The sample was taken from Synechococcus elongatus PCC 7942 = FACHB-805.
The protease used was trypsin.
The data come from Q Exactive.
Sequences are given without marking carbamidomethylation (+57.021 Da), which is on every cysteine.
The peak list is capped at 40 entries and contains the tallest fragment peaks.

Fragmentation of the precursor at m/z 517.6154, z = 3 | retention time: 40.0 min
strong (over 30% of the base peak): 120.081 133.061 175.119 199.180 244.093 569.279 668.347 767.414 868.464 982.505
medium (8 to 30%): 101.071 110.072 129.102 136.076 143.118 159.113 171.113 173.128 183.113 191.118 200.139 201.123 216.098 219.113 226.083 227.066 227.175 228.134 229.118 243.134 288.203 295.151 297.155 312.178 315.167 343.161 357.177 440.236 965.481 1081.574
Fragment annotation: Q immonium (101.071); H immonium (110.072); int(TV-CO) (173.128); y1 (175.119); int(TV-H2O) (183.113); a2 (199.180); int(QV-CO) (200.139); int(TV) (201.123); int(NT) (216.098); b2 (227.175); int(QV) (228.134); int(LD) (229.118); int(DQ) (244.093); y2-NH3 (295.151); int(VNT-H2O) (297.155); y2 (312.178); int(VNT) (315.167); int(DQV) (343.161); int(LDQ) (357.177); y3 (440.236); y4 (569.279); y5 (668.347); y6 (767.414); y7 (868.464); y8-NH3 (965.481); y8 (982.505); y9 (1081.574)
Proposed peptide: ILDQVNTVVEQHR
ID confidence: 0.99
Runners-up: -
PTMs: none
Monoisotopic mass: 1549.8213 Da
Intensity explained: 75%
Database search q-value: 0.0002
Observed mass: 1549.824 Da